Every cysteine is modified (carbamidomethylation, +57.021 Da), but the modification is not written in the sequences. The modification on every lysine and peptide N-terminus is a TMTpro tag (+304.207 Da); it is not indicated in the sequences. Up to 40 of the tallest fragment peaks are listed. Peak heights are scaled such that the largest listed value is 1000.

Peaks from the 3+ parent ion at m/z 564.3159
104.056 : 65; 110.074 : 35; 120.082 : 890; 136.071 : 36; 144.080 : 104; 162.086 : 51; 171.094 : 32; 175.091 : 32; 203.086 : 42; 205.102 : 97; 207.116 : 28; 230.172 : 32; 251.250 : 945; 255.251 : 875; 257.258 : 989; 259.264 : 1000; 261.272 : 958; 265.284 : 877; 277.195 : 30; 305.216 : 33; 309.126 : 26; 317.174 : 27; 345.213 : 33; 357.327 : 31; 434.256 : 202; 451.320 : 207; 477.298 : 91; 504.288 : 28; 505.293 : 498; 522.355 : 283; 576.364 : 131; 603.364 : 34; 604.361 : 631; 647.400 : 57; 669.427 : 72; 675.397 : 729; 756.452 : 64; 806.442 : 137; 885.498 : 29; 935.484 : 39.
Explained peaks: 120.082 (imm(F)); 305.216 (intact tag); 434.256 (b1); 451.320 (y1); 477.298 (a2); 505.293 (b2); 522.355 (y2); 576.364 (a3); 604.361 (b3); 647.400 (a4); 669.427 (y3); 675.397 (b4); 756.452 (y4); 806.442 (b5); 885.498 (y5); 935.484 (b6)
Best candidate: EAVAMESFAK
How sure: high
Close rivals: none
PTMs: only the fixed ones | Theoretical neutral mass: 1689.9257 Da | Error: +0.1 ppm | Matched intensity: 39% | Source protein: T-complex protein 1 subunit beta (Cct2, G3HZ42) | Taxon: Cricetulus griseus | Observed mass: 1689.926 Da | Residues whose order the peaks leave open: none

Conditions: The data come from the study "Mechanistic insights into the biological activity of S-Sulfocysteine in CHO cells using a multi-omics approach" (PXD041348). Sample origin: Cricetulus griseus. Sample conditions: run type: fraction series; strain: CHO-K1 GS; material: cells; extract: tryptic peptides, high pH reversed-phase fraction; fraction: fraction 2. Digestion of the proteins employed trypsin. Spectra from timsTOF Pro.